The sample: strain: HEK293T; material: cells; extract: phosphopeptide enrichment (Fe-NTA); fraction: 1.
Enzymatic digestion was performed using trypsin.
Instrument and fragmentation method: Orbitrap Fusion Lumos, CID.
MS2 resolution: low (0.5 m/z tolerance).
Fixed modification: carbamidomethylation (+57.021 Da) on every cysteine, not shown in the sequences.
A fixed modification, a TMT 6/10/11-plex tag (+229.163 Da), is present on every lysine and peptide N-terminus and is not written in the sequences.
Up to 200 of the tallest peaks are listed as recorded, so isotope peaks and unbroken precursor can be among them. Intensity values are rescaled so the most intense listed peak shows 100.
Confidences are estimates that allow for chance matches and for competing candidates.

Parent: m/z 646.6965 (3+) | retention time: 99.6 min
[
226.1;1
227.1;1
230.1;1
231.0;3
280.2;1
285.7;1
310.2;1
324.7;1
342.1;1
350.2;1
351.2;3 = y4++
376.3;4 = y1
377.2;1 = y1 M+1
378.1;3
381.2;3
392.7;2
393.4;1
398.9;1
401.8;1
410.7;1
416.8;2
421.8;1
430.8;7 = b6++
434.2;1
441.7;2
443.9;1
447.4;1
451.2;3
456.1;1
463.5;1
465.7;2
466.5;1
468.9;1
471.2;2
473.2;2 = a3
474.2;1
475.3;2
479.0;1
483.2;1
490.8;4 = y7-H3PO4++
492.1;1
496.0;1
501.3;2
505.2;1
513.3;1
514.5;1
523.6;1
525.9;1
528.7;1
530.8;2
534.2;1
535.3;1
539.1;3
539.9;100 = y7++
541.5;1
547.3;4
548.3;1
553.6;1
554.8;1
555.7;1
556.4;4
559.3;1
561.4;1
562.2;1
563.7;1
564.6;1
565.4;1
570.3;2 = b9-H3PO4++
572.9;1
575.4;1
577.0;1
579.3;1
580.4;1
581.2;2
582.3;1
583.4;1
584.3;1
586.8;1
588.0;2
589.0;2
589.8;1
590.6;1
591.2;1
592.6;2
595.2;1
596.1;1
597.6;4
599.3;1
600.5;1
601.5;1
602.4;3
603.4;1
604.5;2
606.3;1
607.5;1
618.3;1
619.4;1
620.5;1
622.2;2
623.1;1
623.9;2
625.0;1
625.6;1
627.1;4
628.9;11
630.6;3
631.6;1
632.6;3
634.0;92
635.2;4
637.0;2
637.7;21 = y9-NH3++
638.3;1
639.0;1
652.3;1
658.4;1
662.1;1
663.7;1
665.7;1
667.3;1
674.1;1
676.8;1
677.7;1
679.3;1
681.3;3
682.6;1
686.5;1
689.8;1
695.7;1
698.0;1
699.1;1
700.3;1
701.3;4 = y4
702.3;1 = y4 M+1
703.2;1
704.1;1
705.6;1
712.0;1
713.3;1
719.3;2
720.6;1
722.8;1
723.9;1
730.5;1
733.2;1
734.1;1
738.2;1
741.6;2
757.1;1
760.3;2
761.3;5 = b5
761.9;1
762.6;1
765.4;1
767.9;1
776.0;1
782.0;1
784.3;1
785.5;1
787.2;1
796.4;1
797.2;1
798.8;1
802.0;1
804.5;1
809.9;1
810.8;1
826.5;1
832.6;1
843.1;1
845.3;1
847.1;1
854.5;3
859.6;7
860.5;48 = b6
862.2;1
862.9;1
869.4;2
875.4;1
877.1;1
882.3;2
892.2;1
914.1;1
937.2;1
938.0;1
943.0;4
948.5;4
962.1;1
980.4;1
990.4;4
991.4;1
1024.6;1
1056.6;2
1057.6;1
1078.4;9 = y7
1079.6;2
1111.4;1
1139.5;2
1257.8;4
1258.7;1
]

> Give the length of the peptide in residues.
13 residues.

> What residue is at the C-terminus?
Lysine (K).

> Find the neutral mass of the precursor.
First m/z − 1.00728, then × 3: 1937.068 Da.

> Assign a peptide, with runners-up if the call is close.
LSAM(+15.99)LVPVT(+79.97)PEVK
Conf.: near certain, 99%
Could also be: none

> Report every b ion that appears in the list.
b5 and b6.

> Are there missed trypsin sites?
There are none.

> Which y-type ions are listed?
y1, y4 and y7.